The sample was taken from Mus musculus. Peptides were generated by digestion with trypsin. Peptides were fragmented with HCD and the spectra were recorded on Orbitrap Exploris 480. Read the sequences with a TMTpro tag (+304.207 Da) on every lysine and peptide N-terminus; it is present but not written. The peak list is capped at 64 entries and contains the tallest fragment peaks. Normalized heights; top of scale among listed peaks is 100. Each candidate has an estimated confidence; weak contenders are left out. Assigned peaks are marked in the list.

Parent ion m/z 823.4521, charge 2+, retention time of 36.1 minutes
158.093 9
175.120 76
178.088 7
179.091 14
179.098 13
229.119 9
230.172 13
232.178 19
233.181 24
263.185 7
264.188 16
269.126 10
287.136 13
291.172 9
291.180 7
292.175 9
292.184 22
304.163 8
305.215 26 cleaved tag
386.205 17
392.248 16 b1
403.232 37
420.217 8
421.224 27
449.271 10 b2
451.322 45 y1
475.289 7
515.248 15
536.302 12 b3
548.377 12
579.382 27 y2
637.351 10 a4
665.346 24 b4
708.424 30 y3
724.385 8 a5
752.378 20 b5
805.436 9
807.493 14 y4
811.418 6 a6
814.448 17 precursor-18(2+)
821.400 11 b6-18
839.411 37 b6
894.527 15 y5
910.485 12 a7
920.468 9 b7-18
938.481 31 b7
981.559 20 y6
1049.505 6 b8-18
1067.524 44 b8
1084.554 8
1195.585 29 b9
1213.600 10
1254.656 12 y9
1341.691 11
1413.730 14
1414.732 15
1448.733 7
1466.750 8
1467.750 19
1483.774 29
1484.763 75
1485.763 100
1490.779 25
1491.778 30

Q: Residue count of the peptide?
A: 10 residues long.

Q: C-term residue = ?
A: K (lysine).

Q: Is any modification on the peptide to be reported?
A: Negative.

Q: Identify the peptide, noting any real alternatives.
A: SGSESSVEQK
Confidence: very strong
Alternatives: none

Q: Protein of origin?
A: Serine/arginine repetitive matrix protein 2 (Srrm2, Q8BTI8), residues 1473 to 1482.